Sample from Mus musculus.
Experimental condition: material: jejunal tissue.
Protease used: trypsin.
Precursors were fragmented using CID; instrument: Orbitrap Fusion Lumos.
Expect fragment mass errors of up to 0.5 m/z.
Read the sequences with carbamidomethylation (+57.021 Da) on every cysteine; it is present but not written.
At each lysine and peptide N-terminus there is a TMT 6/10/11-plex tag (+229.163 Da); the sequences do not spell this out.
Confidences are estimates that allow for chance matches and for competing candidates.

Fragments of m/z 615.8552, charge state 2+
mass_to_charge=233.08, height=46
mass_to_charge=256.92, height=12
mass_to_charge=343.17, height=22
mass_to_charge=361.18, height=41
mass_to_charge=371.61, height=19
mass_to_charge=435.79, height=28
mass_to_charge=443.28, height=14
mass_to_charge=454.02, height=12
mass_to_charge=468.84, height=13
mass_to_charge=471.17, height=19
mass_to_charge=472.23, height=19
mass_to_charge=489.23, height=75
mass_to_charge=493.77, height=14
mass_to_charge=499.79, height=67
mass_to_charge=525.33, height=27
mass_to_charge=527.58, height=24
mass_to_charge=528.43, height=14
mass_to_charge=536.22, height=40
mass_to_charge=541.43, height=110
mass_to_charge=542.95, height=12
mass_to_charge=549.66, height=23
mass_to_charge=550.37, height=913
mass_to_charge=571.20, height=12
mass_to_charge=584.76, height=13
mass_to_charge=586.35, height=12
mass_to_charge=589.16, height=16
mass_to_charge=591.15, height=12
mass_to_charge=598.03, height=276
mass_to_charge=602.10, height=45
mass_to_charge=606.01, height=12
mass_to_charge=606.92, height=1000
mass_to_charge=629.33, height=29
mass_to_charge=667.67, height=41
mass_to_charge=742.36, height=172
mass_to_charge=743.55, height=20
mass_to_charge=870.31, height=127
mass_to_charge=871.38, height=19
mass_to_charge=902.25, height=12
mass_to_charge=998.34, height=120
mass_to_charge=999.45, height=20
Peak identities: y2 = 233.08, y5 = 550.37, b7 = 998.34, b7 2+ = 499.79, b8-H2O 2+ = 541.43, prec-H2O 2+ = 606.92, b7 13C = 999.45
Best match: VNTHGIFTI
Estimated confidence: 85%
Mods: only the fixed ones | Matched intensity: 65% | Cleavages seen: 2 of 8 | Taxon: Mus musculus | Neutral mass: 1229.696 Da | Cleavage: one end was not made by the enzyme | Residues whose order the peaks leave open: V1-H4, G5-F7, T8-I9